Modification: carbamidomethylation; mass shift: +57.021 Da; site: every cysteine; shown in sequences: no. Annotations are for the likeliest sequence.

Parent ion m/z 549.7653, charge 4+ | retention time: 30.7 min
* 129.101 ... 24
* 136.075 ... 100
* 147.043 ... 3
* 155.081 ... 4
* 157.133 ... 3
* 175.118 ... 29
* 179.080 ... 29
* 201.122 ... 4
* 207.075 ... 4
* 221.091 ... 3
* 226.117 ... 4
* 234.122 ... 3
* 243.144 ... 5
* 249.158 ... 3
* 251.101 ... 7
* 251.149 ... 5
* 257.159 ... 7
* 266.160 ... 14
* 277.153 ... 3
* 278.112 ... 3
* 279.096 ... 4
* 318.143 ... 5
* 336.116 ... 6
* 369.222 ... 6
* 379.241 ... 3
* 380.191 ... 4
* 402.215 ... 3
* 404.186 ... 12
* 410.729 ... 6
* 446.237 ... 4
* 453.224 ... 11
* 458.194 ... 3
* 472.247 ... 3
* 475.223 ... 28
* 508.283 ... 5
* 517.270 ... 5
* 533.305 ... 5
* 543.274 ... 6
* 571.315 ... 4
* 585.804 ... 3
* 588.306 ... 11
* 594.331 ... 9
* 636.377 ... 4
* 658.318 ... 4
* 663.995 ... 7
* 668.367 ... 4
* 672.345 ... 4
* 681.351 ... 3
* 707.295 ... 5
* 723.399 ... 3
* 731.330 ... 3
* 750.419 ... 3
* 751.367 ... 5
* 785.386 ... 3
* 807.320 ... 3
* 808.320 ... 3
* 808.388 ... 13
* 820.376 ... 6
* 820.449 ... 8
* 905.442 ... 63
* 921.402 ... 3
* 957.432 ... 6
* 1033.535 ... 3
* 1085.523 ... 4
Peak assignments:
ion	m/z
y(1)	175.12
y(3)	404.19
y(4)	475.22
y(5)	588.31
y(6)	751.37
y(7)	808.39
y(8)	905.44
y(8)²⁺	453.22
y(9)	1033.54
y(9)²⁺	517.27
y(10)²⁺	585.80
y(17)³⁺	664.00
b(1)	207.08
y(4)-NH3	458.19
a(1)	179.08
internal PG	155.08
internal GY	221.09
internal NK	243.14
internal YL-CO	249.16
internal DY-CO	251.10
internal IH	251.15
internal HK	266.16
internal YL	277.15
internal YN	278.11
internal DY	279.10
internal PGY	318.14
internal GDY	336.12
internal IHK	379.24
internal EIH	380.19
internal KPGY	446.24
internal KEIH	508.28
imm(Y)	136.08
Possible peptides: {"(+43.01)-YGDYNKEIHKPGYLANDR": "98%"}
Mods: carbamylation on the N-terminus
Formula: C97H142N28O31
Calculated monoisotopic mass: 2195.0396 Da
Explained intensity: 72%
Cleavages seen: 10 of 17
From protein: Radixin (RDX, P35241)
Order taken from the database: G2-I8, N16-D17

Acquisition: The sample comes from Homo sapiens. The enzyme used for digestion was trypsin. Fragmentation technique: HCD.